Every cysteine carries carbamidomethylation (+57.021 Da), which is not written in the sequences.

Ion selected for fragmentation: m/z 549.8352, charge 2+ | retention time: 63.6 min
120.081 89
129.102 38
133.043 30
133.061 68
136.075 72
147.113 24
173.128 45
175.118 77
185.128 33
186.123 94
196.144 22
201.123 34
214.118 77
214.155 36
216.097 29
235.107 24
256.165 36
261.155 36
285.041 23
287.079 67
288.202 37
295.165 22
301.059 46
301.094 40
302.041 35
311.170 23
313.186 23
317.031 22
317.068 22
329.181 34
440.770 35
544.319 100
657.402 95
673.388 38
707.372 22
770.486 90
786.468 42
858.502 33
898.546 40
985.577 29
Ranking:
1. LSQLIQQLR, 99%
Elemental formula: C48H87N15O14
Precursor error: +0.1 ppm
Matched intensity: 34%
Protein match: Conserved oligomeric Golgi complex subunit 8 (COG8, Q96MW5)
Location: 209-217
Protein's organism: Homo sapiens
Measured neutral mass: 1097.656 Da
Labelled peaks: 173.128 -> a2; 175.118 -> y1; 201.123 -> b2; 288.202 -> y2; 311.170 -> b3-H2O; 329.181 -> b3; 544.319 -> y4; 657.402 -> y5; 770.486 -> y6; 898.546 -> y7; 985.577 -> y8

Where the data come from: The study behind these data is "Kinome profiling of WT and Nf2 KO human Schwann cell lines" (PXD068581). The sample was sourced from Homo sapiens. Kinome profiling of an immortalized human Schwann cell line (02.3 2lambda) comparing a control line with three NF2 knockout clones generated by CRISPR-Cas9, to find kinases altered by NF2 loss in schwannoma models. Kinases were enriched by multiplexed inhibitor beads and measured by LC-MS/MS. Recorded for this sample: strain: hTERT ipn02.3 2lambda Schwann cell line; material: cultured Schwann cells; genotype: NF2 knockout; clone: NF2 knockout clone 3; medium: DMEM with 10% fetal bovine serum; extract: multiplexed kinase inhibitor bead (MIB) enrichment. Protein cleavage by trypsin. Recorded with HCD fragmentation (instrument: Q Exactive HF).